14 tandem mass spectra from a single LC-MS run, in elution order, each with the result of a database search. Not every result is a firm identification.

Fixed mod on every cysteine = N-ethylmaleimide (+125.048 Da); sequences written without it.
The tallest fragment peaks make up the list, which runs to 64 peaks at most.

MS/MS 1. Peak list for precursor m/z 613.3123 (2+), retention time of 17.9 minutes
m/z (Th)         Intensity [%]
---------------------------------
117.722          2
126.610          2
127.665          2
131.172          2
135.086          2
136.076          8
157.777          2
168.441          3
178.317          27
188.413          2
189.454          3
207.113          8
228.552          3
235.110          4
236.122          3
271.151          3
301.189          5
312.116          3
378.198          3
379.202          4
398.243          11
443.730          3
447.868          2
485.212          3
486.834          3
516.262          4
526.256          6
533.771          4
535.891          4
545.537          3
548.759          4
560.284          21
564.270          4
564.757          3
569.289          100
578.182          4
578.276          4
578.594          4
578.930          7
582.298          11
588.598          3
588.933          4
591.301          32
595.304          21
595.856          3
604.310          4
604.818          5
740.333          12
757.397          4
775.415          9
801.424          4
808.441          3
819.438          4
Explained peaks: no ion series assigned
Best hit: not identified
Measured neutral mass: 1224.610 Da

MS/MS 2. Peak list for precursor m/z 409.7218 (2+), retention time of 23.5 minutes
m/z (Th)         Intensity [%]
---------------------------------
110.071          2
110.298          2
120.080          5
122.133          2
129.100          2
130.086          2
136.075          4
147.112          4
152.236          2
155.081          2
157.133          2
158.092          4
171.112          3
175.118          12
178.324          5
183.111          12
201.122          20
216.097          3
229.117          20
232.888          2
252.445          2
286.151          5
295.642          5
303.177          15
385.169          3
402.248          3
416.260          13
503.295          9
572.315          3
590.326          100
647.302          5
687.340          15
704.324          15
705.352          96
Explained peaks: y1 +R at 175.118 | y3 +GA at 303.177 | y4 +L at 416.260 | y5 +S at 503.295 | y6 +S at 590.326 | y7 +D at 705.352 | b2 +ID at 229.117 | y1-NH3 at 158.092 | y3-NH3 at 286.151 | y6-H2O at 572.315 | y7-H2O at 687.340 | b4-H2O at 385.169 | a2 at 201.122 | int LG at 171.112
Best hit: IDSSLGAR - 98%
Modified residues: none | Measured neutral mass: 817.429 Da

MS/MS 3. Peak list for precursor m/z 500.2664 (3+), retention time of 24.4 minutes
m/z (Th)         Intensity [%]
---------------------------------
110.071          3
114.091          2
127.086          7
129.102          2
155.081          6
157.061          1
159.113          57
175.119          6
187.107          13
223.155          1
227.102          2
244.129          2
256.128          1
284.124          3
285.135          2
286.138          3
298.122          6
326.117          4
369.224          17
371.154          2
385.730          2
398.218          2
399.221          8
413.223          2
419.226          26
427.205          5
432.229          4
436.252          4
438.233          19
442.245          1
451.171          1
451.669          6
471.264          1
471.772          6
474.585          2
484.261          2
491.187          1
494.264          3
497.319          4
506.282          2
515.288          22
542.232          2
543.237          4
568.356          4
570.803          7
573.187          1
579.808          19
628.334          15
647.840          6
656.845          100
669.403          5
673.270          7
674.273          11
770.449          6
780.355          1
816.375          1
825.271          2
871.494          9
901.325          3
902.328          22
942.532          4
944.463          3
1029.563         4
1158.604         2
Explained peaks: y7 at 770.449 | y7++ at 385.730 | y9 +TA at 942.532 | y9++ at 471.772 | y10 +S at 1029.563 | y10++ at 515.288 | y1-H2O at 129.102 | y10-H2O++ at 506.282 | prec-H2O+++ at 494.264
Best hit: SPPSTSTAVSRSPPK - 50%
Measured neutral mass: 1497.777 Da

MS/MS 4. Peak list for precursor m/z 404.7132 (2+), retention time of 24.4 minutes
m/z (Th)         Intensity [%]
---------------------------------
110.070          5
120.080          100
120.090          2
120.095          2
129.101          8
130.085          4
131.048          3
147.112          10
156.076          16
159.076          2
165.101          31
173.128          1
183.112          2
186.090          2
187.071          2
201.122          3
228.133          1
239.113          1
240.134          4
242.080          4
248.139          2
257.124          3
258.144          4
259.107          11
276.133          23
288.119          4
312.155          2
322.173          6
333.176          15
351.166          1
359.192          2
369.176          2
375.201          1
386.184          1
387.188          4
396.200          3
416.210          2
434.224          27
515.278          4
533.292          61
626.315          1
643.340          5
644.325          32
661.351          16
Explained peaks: y1 +K at 147.112 | y3 +GE at 333.176 | y4 +T at 434.224 | y5 +V at 533.292 | y6 +Q at 661.351 | b2 +FQ at 276.133 | b3 +V at 375.201 | y1-H2O at 129.101 | y1-NH3 at 130.085 | y2-H2O at 258.144 | y4-H2O at 416.210 | y5-H2O at 515.278 | y6-H2O at 643.340 | y6-NH3 at 644.325 | y6-H2O++ at 322.173 | b2-NH3 at 259.107 | a2 at 248.139 | prec-NH3++ at 396.200 | int TG at 159.076 | int VT-CO at 173.128 | int VT-H2O at 183.112 | int GE at 187.071 | int VT at 201.122 | int QV at 228.133 | int TGE at 288.119 | int VTGE at 387.188 | imm(F) at 120.080
Best hit: FQVTGEK - 85%
Modified residues: none | Measured neutral mass: 807.412 Da

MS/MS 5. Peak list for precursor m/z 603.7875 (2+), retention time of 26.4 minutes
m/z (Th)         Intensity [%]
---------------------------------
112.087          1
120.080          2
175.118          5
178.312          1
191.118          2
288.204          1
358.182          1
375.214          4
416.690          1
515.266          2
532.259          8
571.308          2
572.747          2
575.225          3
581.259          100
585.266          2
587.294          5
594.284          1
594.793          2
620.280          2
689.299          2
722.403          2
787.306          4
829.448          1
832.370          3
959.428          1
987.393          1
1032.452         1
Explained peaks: no ion series assigned
Best hit: no reliable match
Measured neutral mass: 1205.560 Da

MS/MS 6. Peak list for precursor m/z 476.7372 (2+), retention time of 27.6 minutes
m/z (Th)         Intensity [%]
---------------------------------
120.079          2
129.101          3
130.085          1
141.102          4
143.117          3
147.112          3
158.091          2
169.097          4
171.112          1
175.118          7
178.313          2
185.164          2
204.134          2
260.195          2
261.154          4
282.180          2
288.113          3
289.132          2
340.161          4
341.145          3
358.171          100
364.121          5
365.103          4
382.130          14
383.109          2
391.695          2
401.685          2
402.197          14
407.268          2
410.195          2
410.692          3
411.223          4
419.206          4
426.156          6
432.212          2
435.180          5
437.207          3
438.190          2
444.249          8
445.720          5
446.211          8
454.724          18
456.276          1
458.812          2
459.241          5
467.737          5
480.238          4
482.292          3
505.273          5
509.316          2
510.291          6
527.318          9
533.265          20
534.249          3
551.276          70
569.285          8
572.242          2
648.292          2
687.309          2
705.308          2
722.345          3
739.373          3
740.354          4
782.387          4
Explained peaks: no ion series assigned
Best hit: no confident match
Measured neutral mass: 951.460 Da

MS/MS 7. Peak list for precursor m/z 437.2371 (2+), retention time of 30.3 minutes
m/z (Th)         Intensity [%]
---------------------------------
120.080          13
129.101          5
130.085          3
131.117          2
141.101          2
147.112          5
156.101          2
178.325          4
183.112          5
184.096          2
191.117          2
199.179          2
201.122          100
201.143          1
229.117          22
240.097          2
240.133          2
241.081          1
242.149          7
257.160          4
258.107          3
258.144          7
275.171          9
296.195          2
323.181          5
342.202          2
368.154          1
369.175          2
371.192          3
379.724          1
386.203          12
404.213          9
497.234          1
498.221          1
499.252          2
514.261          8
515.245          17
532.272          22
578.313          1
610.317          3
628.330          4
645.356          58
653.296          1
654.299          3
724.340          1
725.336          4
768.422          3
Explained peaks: y1 +K at 147.112 | y2 +Q at 275.171 | y3 +E at 404.213 | y4 +Q at 532.272 | y5 +L at 645.356 | y5++ at 323.181 | y6++ +L at 379.724 | b2 +DL at 229.117 | b3 +L at 342.202 | y1-H2O at 129.101 | y1-NH3 at 130.085 | y2-H2O at 257.160 | y2-NH3 at 258.144 | y3-H2O at 386.203 | y4-H2O at 514.261 | y4-NH3 at 515.245 | y5-NH3 at 628.330 | a2 at 201.122 | int QE-H2O at 240.097 | int LQ at 242.149 | int QE at 258.107 | int LQE at 371.192 | int LQEQ at 499.252
Best hit: DLLQEQK - 95%
Modified residues: none | Measured neutral mass: 872.460 Da

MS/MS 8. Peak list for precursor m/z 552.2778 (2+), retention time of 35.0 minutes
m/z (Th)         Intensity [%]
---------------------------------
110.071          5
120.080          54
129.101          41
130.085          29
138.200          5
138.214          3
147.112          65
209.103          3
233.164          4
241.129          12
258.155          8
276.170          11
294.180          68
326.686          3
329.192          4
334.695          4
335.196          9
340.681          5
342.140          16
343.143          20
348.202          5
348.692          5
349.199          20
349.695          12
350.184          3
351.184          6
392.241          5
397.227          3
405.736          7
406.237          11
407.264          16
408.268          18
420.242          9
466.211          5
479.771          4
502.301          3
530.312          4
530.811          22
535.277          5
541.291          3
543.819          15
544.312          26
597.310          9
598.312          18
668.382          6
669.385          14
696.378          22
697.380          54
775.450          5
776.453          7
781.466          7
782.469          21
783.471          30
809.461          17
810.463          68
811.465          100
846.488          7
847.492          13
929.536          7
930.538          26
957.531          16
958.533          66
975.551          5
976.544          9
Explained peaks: no ion series assigned
Best hit: no peptide assigned
Measured neutral mass: 1102.541 Da
Part of the spectrum fits: TRAPNGVLFK, 2+, precursor 551.82. Ions: y1 at 147.112 | b2 at 258.155 | y2 at 294.180 | b3 at 329.192 | y3 at 407.264 | b6 at 597.310 | b7 at 696.378 | b8 at 809.461

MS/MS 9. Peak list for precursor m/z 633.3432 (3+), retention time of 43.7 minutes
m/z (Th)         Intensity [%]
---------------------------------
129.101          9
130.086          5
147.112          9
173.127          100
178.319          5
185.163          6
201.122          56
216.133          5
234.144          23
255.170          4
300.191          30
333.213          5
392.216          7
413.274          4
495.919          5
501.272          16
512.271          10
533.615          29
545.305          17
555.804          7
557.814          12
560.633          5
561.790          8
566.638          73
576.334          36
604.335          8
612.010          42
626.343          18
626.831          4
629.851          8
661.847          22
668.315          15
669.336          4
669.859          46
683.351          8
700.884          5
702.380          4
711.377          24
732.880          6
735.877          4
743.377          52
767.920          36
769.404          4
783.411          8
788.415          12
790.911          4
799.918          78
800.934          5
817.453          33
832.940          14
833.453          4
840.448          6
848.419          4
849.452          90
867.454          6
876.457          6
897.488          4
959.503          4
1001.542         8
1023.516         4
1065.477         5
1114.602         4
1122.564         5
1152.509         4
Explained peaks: no ion series assigned
Best hit: none found
Measured neutral mass: 1897.008 Da

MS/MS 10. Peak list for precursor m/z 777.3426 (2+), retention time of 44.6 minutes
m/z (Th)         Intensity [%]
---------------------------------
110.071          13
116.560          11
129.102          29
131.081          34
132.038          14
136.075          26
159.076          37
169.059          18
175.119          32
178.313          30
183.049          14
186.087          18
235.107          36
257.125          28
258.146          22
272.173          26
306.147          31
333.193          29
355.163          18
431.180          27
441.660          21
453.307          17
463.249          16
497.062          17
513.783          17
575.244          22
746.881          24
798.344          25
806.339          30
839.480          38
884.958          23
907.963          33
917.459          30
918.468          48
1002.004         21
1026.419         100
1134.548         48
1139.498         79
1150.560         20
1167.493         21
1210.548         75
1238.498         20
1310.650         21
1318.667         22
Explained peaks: y6 at 798.344 | y7 +C at 1026.419 | y8 +L at 1139.498 | y9 +A at 1210.548 | b2 +SA at 159.076 | y1-H2O at 129.102 | y2-H2O at 258.146 | a2 at 131.081 | int AGQ at 257.125 | imm(Y) at 136.075
Best hit: SAGQALCETYEEK - 90%
Modified residues: only the fixed ones | Measured neutral mass: 1552.671 Da

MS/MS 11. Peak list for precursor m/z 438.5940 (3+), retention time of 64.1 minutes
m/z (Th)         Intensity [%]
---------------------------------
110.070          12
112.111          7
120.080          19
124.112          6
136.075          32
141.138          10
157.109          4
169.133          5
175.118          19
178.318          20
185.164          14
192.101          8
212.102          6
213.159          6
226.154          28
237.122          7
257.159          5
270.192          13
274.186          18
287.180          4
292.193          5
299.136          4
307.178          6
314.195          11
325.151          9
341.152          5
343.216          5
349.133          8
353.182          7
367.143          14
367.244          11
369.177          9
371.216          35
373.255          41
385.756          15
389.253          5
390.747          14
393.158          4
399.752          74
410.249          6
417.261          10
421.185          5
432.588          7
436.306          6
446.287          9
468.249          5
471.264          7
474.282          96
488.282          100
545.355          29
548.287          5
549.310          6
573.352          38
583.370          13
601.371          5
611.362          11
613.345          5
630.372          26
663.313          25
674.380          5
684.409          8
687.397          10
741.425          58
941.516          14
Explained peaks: y1 +R at 175.118 | y2 +V at 274.186 | y4 +WL at 573.352 | y4++ at 287.180 | b4++ at 257.159 | b6 +LD at 741.425 | b6++ at 371.216 | y1-H2O at 157.109 | b3-NH3 at 367.244 | prec-H2O+++ at 432.588
Best hit: RKVELDWLVR - 55%
Measured neutral mass: 1312.760 Da

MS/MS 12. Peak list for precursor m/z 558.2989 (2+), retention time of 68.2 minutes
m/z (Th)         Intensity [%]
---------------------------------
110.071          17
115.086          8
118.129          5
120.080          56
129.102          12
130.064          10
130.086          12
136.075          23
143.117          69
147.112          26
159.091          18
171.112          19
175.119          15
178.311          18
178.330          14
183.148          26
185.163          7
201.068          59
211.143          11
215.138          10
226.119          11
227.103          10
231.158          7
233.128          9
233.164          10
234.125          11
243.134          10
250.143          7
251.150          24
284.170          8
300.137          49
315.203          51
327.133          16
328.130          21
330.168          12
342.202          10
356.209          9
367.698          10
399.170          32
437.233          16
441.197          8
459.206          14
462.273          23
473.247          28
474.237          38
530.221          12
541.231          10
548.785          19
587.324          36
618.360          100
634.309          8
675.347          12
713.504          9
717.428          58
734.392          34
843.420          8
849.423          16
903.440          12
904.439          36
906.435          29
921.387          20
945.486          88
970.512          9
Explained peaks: y1 +K at 147.112 | y3 +PA at 315.203 | y4 +F at 462.273 | y6 +GV at 618.360 | y7 +V at 717.428 | y8 +C at 945.486 | y8++ at 473.247 | b2 +GI at 171.112 | b3 +C at 399.170 | y1-H2O at 129.102 | y1-NH3 at 130.086 | a2 at 143.117 | int CV-CO at 300.137 | int CV at 328.130 | imm(F) at 120.080
Best hit: GICVGVFPAK - 90%
Modified residues: only the fixed ones | Measured neutral mass: 1114.583 Da

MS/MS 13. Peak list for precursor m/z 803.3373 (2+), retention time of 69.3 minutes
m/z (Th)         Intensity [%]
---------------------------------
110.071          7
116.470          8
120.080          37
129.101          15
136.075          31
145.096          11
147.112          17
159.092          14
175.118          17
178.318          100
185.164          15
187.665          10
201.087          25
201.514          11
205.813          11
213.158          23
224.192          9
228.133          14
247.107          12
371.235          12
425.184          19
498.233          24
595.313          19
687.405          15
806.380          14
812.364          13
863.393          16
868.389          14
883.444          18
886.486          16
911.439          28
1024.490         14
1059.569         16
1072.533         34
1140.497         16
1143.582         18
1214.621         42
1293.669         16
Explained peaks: no ion series assigned
Best hit: no reliable match
Measured neutral mass: 1604.660 Da

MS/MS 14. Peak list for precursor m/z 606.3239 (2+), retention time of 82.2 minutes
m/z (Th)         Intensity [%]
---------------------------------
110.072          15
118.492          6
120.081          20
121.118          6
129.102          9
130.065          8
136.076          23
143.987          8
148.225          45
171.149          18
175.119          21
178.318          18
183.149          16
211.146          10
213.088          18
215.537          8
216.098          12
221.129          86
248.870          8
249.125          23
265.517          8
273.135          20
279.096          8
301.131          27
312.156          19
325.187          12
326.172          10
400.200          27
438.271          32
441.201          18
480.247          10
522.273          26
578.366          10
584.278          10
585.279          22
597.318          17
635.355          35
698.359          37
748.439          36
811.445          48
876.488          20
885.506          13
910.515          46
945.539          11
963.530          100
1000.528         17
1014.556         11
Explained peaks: y1 +R at 175.119 | y4 +AEF at 522.273 | y5 +L at 635.355 | y6 +L at 748.439 | y8 +SQ at 963.530 | b2 +TF at 249.125 | a2 at 221.129 | prec-H2O++ at 597.318 | imm(F) at 120.081
Best hit: TFSQLLAEFR - 95%
Modified residues: none | Measured neutral mass: 1210.633 Da

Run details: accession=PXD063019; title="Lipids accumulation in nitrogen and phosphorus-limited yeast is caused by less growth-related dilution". Species in the dataset: Yarrowia lipolytica and Rhodotorula toruloides. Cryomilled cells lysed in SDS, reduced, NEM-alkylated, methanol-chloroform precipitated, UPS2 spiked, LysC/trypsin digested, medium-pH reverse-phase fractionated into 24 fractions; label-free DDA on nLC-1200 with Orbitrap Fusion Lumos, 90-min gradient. Recorded for this sample: strain: IFO0880; material: cells; method: label-free data-dependent acquisition, Orbitrap Fusion Lumos. Proteolysis: trypsin. Fragmentation technique: HCD.